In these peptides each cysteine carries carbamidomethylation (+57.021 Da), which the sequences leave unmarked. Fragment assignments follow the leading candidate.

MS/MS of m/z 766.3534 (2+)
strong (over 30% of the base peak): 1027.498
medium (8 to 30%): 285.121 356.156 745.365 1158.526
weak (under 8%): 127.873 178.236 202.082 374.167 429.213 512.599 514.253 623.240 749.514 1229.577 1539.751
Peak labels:
* 745.365 = y(7)
* 1027.498 = y(11)
* 514.253 = y(11) 2+
* 1229.577 = y(13) +AM
* 202.082 = b(2) +NS
* 374.167 = b(4) +TA
* 285.121 = b(3)-H2O
* 356.156 = b(4)-H2O
Call: NSTAMPGGAPPSMASR (confidence 0.90)
Modified residues: none
Chemical formula: C61H102N20O22S2
Theoretical neutral mass: 1530.6919 Da
Share of listed intensity explained: 85%
Cleavages seen: 5 of 15
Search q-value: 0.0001
Neutral mass: 1530.692 Da

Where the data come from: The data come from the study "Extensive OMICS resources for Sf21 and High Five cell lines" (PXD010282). Species listed for the study: Spodoptera frugiperda and Trichoplusia ni. Recorded for this sample: strain: High Five; material: cells; extract: tryptic peptides, high pH reversed-phase prefractionated; method: MaxQuant Andromeda peak list, HCD FTMS. Protease used: trypsin. Fragment m/z values are singly charged equivalents where a charge could be assigned, and as recorded otherwise.